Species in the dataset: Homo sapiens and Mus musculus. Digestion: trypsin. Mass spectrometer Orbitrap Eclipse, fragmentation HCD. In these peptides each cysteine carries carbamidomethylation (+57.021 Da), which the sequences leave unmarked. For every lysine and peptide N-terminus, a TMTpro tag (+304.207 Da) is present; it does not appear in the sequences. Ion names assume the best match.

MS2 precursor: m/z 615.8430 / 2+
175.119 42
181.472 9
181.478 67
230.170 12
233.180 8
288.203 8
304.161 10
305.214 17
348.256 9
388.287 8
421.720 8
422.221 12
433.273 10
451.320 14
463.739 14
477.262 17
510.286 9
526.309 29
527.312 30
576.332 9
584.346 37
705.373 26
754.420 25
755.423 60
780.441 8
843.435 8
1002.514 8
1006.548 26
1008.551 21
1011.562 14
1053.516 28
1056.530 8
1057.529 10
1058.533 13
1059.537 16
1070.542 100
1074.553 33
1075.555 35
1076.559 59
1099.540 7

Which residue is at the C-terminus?
Arginine, written R.

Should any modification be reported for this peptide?
None to report.

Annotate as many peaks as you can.
- y1, 175.12
- y2, 288.20
- y4, 526.31
- y6, 754.42
- b2, 477.26
- b3, 576.33
- b4, 705.37
- b5 2+, 421.72
- cleaved tag, 305.21

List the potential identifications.
GDVEHTIR (firm)

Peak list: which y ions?
y1, y2, y4 and y6.